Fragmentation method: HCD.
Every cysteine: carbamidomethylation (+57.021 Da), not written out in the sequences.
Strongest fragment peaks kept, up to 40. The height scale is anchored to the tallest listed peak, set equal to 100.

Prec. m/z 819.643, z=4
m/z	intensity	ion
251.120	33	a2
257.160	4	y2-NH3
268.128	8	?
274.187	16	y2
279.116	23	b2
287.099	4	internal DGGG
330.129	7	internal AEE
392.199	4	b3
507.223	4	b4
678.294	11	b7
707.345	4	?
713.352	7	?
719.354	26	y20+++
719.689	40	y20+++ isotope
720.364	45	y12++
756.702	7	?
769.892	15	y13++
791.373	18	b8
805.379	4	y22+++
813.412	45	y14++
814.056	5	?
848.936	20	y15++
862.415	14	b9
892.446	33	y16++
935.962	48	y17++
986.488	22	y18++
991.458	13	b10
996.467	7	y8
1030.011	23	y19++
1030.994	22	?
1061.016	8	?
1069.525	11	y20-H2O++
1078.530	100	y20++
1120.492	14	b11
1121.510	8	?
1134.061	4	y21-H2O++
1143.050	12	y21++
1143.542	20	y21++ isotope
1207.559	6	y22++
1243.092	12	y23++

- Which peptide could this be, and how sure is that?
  {"MFLDGGGIAEEPSTSSASVSTVRPHTEEEVR": 0.99}